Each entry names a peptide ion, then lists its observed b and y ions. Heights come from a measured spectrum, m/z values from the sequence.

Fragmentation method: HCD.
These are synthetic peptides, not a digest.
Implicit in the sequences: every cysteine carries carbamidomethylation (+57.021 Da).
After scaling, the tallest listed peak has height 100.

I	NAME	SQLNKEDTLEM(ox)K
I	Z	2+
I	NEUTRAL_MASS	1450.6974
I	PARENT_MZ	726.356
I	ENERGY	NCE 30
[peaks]
147.113 [15](y(1)) 216.098 [100](b(2)) 294.148 [50](y(2)) 329.182 [20](b(3)) 423.191 [15](y(3)) 443.225 [10](b(4)) 562.269 [15](y(9)++) 618.811 [35](y(10)++) 637.323 [25](y(5)) 700.362 [15](b(6))
752.349 [15](y(6)) 815.389 [20](b(7)) 881.392 [25](y(7)) 916.437 [10](b(8)) 1009.487 [20](y(8)) 1029.521 [10](b(9)) 1123.530 [30](y(9)) 1158.564 [25](b(10)) 1236.614 [25](y(10))
$$$$

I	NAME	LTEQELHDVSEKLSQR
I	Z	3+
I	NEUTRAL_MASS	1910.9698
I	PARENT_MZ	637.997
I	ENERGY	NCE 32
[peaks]
175.119 [12](y(1)) 215.139 [36](b(2)) 303.178 [3](y(2)) 316.198 [8](y(5)++) 344.182 [2](b(3)) 380.719 [2](y(6)++) 390.210 [28](y(3)) 424.235 [11](y(7)++) 472.240 [5](b(4)) 473.769 [21](y(8)++)
483.730 [4](b(8)++) 503.294 [37](y(4)) 531.283 [11](y(9)++) 599.812 [57](y(10)++) 601.283 [8](b(5)) 631.389 [20](y(5)) 656.354 [36](y(11)++) 705.349 [3](b(12)++) 720.876 [40](y(12)++) 760.431 [11](y(6))
761.891 [2](b(13)++) 784.905 [38](y(13)++) 847.463 [33](y(7)) 849.426 [100](y(14)++) 869.436 [1](b(15)++) 899.950 [81](y(15)++) 946.532 [19](y(8)) 966.453 [8](b(8)) 1061.559 [31](y(9)) 1065.521 [3](b(9))
1152.553 [2](b(10)) 1198.617 [18](y(10)) 1281.596 [2](b(11)) 1311.702 [3](y(11)) 1440.744 [1](y(12))
$$$$

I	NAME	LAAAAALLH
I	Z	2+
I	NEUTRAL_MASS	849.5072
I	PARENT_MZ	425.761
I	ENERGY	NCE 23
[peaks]
156.077 [10](y(1)) 185.128 [61](b(2)) 256.166 [22](b(3)) 269.161 [7](y(2)) 298.182 [2](y(6)++) 327.203 [10](b(4)) 333.700 [9](y(7)++) 369.219 [2](y(8)++) 382.245 [5](y(3)) 398.240 [8](b(5))
453.282 [14](y(4)) 469.277 [3](b(6)) 524.319 [34](y(5)) 582.361 [3](b(7)) 595.356 [31](y(6)) 666.393 [100](y(7)) 737.430 [27](y(8))
$$$$

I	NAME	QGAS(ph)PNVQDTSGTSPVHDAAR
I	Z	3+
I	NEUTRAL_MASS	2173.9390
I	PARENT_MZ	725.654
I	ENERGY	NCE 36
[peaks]
175.119 [12](y(1)) 186.087 [4](b(2)) 246.156 [4](y(2)) 257.124 [4](b(3)) 285.143 [21](y(5)++) 317.193 [34](y(3)) 334.677 [2](y(6)++) 383.204 [28](y(7)++) 424.123 [3](b(4)) 426.720 [16](y(8)++)
432.220 [27](y(4)) 477.244 [3](y(9)++) 505.754 [7](y(10)++) 549.270 [7](y(11)++) 569.279 [47](y(5)) 599.794 [7](y(12)++) 635.219 [3](b(6)) 657.308 [6](y(13)++) 668.347 [17](y(6)) 721.337 [7](y(14)++)
765.400 [100](y(7)) 770.871 [5](y(15)++) 852.432 [41](y(8)) 876.419 [2](y(17)++) 953.480 [15](y(9)) 1010.501 [30](y(10)) 1097.533 [25](y(11)) 1198.581 [15](y(12)) 1313.608 [14](y(13)) 1441.667 [5](y(14))
$$$$

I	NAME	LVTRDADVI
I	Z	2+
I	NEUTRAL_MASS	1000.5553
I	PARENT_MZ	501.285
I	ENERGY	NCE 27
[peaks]
132.102 [32](y(1)) 213.160 [8](b(2)) 231.170 [6](y(2)) 386.203 [9](b(7)++) 656.373 [3](b(6)) 771.400 [100](b(7)) 789.410 [28](y(7)) 870.468 [57](b(8)) 888.479 [4](y(8))
$$$$

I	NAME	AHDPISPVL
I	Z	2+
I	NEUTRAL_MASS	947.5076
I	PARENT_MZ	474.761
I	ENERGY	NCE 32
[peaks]
132.102 [44](y(1)) 209.103 [35](b(2)) 231.170 [8](y(2)) 311.153 [6](b(6)++) 324.130 [100](b(3)) 328.223 [19](y(3)) 359.680 [19](b(7)++) 415.255 [4](y(4)) 421.183 [12](b(4)) 534.267 [21](b(5))
621.299 [81](b(6)) 718.352 [4](b(7)) 817.420 [15](b(8))
$$$$

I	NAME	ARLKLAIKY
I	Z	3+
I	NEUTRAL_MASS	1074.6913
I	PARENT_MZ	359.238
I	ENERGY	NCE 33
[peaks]
182.081 [23](y(1)) 228.146 [50](b(2)) 235.166 [3](b(4)++) 291.708 [33](b(5)++) 310.176 [73](y(2)) 327.227 [8](b(6)++) 341.230 [19](b(3)) 383.769 [3](b(7)++) 423.260 [12](y(3)) 447.816 [4](b(8)++)
469.325 [100](b(4)) 494.297 [20](y(4)) 582.409 [12](b(5)) 607.381 [5](y(5)) 653.446 [33](b(6)) 766.530 [11](b(7))
$$$$

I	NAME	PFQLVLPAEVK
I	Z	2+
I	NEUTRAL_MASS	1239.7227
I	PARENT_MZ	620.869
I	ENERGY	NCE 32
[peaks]
147.113 [8](y(1)) 245.128 [48](b(2)) 246.181 [16](y(2)) 373.187 [79](b(3)) 375.224 [5](y(3)) 446.261 [3](y(4)) 486.271 [30](b(4)) 543.314 [100](y(5)) 585.340 [15](b(5)) 656.398 [58](y(6))
698.424 [11](b(6)) 755.466 [55](y(7)) 868.550 [62](y(8)) 995.556 [3](b(9)) 996.609 [42](y(9)) 1143.677 [17](y(10))
$$$$